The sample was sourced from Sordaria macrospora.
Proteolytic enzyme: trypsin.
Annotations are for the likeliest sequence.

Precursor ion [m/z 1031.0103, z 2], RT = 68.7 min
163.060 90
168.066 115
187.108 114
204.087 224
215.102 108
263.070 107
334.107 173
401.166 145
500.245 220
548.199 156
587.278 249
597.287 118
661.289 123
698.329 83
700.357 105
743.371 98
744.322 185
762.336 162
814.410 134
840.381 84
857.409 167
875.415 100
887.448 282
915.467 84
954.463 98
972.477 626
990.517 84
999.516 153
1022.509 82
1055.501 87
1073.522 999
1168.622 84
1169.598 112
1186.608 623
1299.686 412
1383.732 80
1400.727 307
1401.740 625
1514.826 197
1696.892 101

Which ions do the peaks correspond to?
y4 (500.245), y5 +S (587.278), y6 +L (700.357), y7 +N (814.410), y8 +T (915.467), y9 +G (972.477), y10 +T (1073.522), y11 +L (1186.608), y12 +L (1299.686), y13 +T (1400.727), b2 +DV (215.102), b4 +AD (401.166), b5 +M[Oxidation] (548.199), b6 +L (661.289), b7 +T (762.336), b8 +L (875.415), y9-H2O (954.463), y10-H2O (1055.501), y11-NH3 (1169.598), y13-NH3 (1383.732), b6-CH4SO (597.287), b7-H2O (744.322), b8-H2O (857.409), a2 (187.108), parent-NH3(2+) (1022.509), internal DM[Oxidation] (263.070), internal ADM[Oxidation] (334.107)

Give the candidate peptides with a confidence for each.
DVADM[Oxidation]LTLLTGTNLSHESK, very high

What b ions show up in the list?
b2, b4, b5, b6, b7 and b8.

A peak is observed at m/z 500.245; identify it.
The identity of the m/z 500.245 peak is y4: the last 4 residues (HESK), charge 1+.

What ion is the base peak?
It is y10 at m/z 1073.522: the last 10 residues (TGTNLSHESK), charge 1+.

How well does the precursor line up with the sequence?
The m/z should be 1031.0121 in theory, so the error is -1.7 ppm.